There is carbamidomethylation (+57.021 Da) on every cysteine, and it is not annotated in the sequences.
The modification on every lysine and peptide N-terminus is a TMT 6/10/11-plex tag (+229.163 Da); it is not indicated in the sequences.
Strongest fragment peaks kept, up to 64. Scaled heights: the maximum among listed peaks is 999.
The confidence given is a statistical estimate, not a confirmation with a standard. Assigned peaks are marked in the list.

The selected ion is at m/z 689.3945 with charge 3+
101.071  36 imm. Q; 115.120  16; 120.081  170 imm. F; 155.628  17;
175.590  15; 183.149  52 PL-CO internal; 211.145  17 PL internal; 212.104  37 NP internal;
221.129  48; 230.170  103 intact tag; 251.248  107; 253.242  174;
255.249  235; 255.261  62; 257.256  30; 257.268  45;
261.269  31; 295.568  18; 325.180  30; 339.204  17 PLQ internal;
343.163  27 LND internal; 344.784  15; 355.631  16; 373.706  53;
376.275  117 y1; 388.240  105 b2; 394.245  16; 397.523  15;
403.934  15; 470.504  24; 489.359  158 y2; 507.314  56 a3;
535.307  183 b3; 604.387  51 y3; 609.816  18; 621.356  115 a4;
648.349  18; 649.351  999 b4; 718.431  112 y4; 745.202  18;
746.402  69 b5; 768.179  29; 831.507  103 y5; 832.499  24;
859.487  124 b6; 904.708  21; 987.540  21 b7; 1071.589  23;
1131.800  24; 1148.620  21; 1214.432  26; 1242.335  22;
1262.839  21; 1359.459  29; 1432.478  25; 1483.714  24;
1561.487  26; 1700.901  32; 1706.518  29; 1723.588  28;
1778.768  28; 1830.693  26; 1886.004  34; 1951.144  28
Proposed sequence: TGFNPLQTFLNDIK (confidence 99%)
Modifications: only the fixed ones
Molecular formula: C90[13C]8H154N20[15N]2O26
Calculated monoisotopic mass: 2065.1614 Da
Precursor mass error: +0.1 ppm
Matched intensity: 63%
Cleavages seen: 11 of 13
Protein match: Serpin domain-containing protein (A0A3Q2DLZ7)
Location: 134-147
Organism: Cyprinodon variegatus
Precursor neutral mass: 2065.162 Da
Residues the ladder does not order: T1-G2, T8-F9

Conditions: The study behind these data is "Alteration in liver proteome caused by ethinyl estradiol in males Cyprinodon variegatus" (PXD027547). The sample derives from Cyprinodon variegatus. Experimental condition: run type: fraction series; material: liver; sex: male; TMT mix: 5 ethinyl estradiol 100 ng/L pools and 5 solvent control (DMSO) pools; time: 7 days exposure. enzyme=trypsin. Note that the instrument was LTQ Orbitrap Elite.